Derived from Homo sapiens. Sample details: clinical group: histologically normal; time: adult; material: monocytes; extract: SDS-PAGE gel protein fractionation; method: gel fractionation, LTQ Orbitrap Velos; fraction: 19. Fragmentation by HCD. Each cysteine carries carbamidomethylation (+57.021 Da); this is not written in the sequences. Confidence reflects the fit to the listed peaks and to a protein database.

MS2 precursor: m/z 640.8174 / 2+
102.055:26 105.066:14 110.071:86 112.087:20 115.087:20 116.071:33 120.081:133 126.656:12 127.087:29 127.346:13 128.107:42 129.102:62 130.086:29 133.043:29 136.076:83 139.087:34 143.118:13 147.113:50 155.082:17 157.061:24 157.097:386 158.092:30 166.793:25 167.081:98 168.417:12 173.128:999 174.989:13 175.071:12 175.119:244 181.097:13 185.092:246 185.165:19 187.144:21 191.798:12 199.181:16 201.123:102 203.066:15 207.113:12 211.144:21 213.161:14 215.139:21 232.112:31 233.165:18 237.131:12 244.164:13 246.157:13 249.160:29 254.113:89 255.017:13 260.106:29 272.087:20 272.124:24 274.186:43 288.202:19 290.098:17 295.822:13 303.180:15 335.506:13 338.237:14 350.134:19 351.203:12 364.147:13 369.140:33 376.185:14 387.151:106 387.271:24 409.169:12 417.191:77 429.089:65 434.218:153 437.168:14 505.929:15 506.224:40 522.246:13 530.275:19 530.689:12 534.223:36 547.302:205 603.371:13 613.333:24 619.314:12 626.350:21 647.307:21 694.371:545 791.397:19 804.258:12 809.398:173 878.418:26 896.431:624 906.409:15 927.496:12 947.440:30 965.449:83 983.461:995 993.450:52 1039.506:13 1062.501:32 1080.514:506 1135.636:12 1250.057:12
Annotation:
175.119,y1 +R
274.186,y2 +V
434.218,y3 +C
547.302,y4 +L
694.371,y5 +F
809.398,y6 +D
896.431,y7 +S
983.461,y8 +S
1080.514,y9 +P
201.123,b2 +SI
158.092,y1-NH3
417.191,y3-NH3
530.275,y4-NH3
878.418,y7-H2O
965.449,y8-H2O
1062.501,y9-H2O
173.128,a2
157.061,int SS-H2O
157.097,int PS-CO
167.081,int PS-H2O
175.071,int SS
185.092,int PS
203.066,int SD
211.144,int IP
232.112,int CV-CO
254.113,int PSS-H2O
260.106,int CV
272.087,int SSD-H2O
272.124,int PSS
290.098,int SSD
350.134,int SDF
376.185,int DFL
387.151,int PSSD
437.168,int SSDF
534.223,int PSSDF
647.307,int PSSDFL
112.087,imm. R-NH3
120.081,imm. F
133.043,imm. C(cam)
First choice: SIPSSDFLCVR
Probability: 99%
Modifications: only the fixed ones
Molecular formula: C55H89N15O18S
Calculated monoisotopic mass: 1279.6231 Da
Precursor error: -2.2 ppm
Explained intensity: 82%
Source protein: Complement C5 (C5, P01031)
Position in protein: 1466-1476
Protein's organism: Homo sapiens
Neutral mass: 1279.620 Da